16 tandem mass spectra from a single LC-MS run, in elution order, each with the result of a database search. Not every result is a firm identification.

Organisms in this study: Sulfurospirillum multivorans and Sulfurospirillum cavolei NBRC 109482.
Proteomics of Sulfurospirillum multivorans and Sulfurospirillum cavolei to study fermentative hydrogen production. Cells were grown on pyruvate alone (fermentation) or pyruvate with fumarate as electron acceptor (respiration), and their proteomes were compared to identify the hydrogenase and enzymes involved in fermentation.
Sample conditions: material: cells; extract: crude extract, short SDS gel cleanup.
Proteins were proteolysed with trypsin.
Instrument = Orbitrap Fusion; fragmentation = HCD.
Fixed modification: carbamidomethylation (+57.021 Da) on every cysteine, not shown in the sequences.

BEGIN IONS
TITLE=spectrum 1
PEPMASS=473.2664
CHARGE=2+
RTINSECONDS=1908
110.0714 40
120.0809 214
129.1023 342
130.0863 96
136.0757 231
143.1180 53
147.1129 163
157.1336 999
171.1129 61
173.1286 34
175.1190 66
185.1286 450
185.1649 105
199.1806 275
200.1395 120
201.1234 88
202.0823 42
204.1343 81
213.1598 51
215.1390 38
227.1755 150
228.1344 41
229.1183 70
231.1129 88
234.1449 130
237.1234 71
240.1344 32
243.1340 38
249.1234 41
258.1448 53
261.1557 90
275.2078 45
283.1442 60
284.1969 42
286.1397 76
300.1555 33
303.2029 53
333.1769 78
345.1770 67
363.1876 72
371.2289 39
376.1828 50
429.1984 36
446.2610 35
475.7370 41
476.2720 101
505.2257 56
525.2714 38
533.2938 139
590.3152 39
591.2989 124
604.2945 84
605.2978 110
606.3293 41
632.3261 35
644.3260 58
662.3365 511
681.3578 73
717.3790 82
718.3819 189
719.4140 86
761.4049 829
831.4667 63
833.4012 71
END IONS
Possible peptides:
1. AIVADIESK 90%
Modified residues: none
Molecular formula: C41H72N10O15
Precursor mass error: +0.4 ppm
Bonds covered: 7 of 8
Residues the ladder does not order: A1-I2
Peak assignments:
  157.1336 a(2)
  761.4049 y(7)
  662.3365 y(6)
  185.1286 b(2)
  129.1023 y(1)-H2O
  147.1129 y(1)
  234.1449 y(2)
  591.2989 y(5)
  185.1649 int IV-CO
  476.2720 y(4)
  130.0863 y(1)-NH3
  201.1234 int DI-CO
  286.1397 int VAD
  363.1876 y(3)
  229.1183 int DI
  345.1770 y(3)-H2O
  171.1129 int VA
  644.3260 y(6)-H2O
  143.1180 int VA-CO
  213.1598 int IV
  284.1969 b(3)
  243.1340 int IE
  215.1390 int IE-CO
  429.1984 int ADIE
  300.1555 int ADI

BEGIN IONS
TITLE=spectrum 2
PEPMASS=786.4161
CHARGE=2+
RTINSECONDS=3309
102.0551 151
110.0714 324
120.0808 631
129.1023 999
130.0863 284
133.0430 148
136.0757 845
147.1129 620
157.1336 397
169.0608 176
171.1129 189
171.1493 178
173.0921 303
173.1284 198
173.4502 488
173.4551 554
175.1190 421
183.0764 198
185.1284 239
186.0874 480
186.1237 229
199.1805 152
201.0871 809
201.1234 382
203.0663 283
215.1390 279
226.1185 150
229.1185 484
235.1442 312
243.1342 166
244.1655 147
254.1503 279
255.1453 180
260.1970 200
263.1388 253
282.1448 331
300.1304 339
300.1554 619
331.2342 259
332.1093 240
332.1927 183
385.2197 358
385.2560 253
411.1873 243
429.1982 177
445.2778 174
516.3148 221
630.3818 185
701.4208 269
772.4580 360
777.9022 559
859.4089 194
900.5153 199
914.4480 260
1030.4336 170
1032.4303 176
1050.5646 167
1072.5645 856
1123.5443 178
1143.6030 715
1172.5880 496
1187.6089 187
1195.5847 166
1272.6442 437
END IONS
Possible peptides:
1. RLDAAMSEALELPR 30%
2. something else 70%
Peak assignments:
  777.9022 parent-NH3++
  175.1190 y(1)
  385.2197 b(3)
  385.2560 y(3)
  1187.6089 y(11)
  255.1453 y(2)-NH3
  429.1982 b(8)-NH3++
  102.0551 immonium E

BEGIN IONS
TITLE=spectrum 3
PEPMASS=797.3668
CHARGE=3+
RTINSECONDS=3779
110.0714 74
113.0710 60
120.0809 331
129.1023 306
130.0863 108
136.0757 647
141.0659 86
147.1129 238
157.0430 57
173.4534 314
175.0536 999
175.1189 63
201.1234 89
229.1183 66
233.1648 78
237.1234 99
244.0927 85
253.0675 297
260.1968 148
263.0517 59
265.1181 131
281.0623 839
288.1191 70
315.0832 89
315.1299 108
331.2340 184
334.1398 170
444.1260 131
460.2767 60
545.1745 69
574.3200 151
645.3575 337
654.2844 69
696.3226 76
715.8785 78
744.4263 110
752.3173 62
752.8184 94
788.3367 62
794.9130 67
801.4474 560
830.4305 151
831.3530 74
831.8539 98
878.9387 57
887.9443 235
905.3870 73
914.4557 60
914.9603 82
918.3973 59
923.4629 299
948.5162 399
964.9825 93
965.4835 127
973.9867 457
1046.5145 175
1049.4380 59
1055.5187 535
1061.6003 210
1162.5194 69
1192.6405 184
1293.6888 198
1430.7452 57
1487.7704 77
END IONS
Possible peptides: unknown

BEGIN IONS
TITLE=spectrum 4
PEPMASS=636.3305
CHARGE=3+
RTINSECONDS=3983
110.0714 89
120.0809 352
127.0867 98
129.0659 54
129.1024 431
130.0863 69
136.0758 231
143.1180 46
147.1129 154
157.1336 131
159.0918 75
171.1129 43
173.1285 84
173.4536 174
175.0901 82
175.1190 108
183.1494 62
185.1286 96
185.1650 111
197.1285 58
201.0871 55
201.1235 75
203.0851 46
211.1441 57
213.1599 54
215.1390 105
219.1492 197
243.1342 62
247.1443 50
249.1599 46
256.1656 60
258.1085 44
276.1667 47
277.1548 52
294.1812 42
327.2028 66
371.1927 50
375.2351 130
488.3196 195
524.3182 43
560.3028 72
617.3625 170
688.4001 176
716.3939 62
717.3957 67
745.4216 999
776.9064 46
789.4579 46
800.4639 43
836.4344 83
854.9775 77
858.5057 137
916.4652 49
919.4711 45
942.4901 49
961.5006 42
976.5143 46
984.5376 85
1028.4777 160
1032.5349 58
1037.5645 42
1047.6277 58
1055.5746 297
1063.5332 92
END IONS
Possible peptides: unassigned

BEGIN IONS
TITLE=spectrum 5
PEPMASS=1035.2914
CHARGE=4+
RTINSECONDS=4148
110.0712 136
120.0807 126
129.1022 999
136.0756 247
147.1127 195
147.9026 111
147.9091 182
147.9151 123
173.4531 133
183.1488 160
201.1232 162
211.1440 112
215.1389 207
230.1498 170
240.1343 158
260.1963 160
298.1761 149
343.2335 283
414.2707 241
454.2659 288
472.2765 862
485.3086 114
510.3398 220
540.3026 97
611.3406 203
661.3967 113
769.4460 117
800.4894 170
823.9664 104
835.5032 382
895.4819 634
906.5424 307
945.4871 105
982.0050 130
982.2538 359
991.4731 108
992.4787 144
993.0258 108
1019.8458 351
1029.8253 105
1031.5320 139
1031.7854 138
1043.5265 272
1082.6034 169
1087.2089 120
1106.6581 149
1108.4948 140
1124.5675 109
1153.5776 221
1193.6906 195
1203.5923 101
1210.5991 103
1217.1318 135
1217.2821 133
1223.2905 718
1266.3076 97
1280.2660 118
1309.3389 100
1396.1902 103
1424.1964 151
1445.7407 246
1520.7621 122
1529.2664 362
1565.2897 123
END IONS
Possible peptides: unassigned

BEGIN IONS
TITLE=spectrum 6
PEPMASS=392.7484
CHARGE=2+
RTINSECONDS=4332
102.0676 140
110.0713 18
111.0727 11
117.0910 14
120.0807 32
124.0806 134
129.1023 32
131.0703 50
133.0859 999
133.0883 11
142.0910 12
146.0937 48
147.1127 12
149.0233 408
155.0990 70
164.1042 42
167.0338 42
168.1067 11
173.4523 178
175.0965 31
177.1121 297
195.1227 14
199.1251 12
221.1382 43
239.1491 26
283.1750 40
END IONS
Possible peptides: no peptide assigned

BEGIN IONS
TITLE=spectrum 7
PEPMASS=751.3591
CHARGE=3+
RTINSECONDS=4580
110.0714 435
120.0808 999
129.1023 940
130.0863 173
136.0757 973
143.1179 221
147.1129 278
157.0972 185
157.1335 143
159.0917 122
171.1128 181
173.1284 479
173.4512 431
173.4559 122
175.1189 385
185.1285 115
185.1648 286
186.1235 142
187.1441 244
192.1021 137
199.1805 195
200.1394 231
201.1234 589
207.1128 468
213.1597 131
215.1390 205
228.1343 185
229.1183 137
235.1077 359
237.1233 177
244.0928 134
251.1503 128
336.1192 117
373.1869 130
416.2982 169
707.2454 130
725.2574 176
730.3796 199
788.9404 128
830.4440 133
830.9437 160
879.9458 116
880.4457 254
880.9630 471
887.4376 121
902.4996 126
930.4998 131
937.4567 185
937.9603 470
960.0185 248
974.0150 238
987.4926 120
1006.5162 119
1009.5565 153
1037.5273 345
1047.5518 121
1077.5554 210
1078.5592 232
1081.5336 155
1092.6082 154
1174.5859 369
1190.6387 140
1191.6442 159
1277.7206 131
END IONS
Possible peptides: none found

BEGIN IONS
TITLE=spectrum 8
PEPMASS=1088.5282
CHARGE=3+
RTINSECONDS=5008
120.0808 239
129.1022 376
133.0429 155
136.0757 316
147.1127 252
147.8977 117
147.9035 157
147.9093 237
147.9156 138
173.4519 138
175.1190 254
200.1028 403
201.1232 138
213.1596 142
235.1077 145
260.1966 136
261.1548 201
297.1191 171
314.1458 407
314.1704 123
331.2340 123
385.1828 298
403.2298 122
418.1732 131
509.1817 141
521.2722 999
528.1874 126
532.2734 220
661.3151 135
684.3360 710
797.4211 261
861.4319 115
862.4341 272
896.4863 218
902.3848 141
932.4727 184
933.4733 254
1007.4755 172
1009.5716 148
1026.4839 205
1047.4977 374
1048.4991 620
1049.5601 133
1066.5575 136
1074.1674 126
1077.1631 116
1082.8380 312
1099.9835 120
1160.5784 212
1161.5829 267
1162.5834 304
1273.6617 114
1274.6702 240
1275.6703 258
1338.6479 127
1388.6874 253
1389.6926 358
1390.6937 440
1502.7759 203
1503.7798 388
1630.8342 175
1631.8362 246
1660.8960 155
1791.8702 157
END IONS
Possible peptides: none found
Several fragments fit a peptide of similar m/z: AQNACGALDLLDASLEEVER/2 at m/z 1087.52, with y(1) 175.1190, b(2) 200.1028, b(3) 314.1458, b(4) 385.1828, y(3) 403.2298, y(4) 532.2734, y(5) 661.3151, y(7) 861.4319, y(8) 932.4727, y(9) 1047.4977, y(10) 1160.5784, y(11) 1273.6617, y(12) 1388.6874

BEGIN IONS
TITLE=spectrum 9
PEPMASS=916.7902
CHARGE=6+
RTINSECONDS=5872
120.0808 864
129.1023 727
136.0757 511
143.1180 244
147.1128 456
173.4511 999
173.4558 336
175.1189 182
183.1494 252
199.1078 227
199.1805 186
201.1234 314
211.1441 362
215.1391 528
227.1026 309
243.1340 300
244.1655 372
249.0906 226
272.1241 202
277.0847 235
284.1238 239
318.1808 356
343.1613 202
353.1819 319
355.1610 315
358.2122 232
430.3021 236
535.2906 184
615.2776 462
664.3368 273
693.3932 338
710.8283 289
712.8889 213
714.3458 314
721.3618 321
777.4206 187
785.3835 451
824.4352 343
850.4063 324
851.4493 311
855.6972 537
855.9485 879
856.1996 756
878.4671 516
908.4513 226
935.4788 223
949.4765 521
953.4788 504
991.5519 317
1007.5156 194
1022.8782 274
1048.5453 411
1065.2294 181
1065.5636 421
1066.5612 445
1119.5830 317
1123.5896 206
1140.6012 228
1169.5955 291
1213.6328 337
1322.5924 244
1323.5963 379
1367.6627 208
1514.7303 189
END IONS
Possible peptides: unknown

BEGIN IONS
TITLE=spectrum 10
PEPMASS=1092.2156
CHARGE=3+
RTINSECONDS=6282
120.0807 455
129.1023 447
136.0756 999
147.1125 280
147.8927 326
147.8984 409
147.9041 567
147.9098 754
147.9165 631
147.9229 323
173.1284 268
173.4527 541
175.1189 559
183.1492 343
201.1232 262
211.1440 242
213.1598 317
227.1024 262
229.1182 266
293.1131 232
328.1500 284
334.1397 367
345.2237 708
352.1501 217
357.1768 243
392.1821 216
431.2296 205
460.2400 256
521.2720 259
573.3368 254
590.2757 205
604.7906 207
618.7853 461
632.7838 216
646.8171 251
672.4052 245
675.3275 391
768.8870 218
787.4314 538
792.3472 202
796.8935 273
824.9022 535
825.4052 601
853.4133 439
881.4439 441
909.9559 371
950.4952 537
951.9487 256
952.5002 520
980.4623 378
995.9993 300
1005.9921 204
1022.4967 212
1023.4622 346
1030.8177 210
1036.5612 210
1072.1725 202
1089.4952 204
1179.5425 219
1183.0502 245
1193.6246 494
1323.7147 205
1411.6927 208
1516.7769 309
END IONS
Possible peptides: unknown

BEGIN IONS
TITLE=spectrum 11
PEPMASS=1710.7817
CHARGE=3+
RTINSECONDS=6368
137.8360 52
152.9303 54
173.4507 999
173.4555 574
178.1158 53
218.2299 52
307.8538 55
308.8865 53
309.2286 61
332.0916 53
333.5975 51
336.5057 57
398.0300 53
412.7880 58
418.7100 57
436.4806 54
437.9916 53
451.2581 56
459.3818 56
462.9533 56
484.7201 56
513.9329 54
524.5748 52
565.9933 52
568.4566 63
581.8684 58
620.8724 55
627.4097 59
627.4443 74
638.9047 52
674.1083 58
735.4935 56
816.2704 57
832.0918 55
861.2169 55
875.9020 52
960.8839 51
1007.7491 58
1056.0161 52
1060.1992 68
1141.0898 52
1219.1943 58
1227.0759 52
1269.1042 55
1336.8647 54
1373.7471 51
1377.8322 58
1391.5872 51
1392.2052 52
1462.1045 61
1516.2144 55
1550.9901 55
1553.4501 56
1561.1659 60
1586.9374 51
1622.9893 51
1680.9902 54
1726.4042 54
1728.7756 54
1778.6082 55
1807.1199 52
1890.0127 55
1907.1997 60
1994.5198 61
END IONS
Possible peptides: no peptide assigned

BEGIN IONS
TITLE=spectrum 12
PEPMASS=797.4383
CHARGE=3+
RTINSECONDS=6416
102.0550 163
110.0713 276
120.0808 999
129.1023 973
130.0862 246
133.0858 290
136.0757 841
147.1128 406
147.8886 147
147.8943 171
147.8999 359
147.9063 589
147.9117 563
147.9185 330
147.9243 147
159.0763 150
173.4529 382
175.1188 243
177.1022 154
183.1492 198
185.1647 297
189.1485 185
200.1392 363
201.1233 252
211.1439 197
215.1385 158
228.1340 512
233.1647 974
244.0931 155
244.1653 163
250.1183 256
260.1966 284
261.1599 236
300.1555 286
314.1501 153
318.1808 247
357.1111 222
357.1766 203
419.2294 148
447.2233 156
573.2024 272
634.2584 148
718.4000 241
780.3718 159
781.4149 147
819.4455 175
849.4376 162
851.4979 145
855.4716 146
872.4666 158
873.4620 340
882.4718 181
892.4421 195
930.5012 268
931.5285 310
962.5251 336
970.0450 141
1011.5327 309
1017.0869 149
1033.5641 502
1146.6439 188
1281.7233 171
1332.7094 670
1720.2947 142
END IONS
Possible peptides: unknown

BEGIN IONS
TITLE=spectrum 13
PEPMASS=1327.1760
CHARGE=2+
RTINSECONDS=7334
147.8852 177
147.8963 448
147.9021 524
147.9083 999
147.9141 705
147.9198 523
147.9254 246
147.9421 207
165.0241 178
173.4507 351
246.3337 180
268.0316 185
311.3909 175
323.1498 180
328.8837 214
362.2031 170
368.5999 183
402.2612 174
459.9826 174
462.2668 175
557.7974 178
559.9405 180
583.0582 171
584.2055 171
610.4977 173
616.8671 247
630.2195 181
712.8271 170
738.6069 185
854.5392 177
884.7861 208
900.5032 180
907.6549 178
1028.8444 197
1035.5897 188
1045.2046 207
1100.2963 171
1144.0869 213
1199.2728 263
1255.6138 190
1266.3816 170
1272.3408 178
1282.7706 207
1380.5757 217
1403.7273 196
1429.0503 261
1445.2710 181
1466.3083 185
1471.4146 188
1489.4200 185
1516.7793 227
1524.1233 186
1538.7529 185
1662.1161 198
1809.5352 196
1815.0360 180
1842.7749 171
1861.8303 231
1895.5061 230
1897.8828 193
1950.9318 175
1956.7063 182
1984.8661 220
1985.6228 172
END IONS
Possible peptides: not identified

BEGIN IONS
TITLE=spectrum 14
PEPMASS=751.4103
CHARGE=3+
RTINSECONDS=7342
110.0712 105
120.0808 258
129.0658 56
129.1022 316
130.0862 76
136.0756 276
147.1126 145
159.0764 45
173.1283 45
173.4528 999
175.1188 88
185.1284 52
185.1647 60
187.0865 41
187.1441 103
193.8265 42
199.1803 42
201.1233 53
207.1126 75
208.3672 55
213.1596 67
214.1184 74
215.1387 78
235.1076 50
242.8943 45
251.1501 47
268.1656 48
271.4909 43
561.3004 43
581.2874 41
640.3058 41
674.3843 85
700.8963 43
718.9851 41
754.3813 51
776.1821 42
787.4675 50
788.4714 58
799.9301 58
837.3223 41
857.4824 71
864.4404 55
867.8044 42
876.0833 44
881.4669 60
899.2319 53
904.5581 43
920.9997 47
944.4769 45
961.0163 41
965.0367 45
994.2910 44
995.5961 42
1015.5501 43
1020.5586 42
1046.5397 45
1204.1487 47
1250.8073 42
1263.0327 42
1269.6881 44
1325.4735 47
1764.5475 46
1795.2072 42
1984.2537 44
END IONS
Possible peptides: not identified

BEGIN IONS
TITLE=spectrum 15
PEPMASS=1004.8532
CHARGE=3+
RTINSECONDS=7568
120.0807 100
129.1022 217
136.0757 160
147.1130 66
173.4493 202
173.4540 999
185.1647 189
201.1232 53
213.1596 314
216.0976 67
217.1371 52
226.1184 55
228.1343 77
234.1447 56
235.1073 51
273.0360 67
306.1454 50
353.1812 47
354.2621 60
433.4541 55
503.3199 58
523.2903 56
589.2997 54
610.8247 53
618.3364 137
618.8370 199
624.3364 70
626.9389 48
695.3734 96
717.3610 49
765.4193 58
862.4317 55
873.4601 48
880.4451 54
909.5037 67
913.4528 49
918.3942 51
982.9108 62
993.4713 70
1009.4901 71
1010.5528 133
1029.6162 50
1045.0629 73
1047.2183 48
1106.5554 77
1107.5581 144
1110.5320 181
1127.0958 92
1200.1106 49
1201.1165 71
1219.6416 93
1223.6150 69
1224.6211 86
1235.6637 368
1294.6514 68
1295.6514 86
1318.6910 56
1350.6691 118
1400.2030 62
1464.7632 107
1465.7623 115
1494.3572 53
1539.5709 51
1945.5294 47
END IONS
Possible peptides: no peptide assigned
Several fragments fit a peptide of similar m/z: MIKESFEGALLLNTDLPQTTLAAGYVSK/3 at m/z 1004.20, with y(1) 147.1130, y(2) 234.1447, b(5) 589.2997, y(6) 624.3364, y(7) 695.3734, y(9) 909.5037, b(9) 993.4713, y(10) 1010.5528, b(10) 1106.5554, b(11) 1219.6416, y(12) 1235.6637

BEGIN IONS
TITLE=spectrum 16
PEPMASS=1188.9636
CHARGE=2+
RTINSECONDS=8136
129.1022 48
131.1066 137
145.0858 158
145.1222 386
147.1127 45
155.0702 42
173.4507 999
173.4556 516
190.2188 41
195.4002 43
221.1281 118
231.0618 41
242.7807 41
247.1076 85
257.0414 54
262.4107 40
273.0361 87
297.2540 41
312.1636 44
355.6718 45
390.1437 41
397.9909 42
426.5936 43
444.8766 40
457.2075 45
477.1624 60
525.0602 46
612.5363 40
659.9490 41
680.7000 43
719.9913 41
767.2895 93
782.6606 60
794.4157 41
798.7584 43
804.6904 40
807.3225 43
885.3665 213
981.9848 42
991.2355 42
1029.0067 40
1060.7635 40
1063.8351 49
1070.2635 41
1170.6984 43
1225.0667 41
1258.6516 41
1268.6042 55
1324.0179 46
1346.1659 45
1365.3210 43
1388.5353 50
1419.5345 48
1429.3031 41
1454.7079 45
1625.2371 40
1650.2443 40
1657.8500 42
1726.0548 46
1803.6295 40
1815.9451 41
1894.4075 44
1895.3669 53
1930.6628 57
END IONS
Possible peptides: no confident match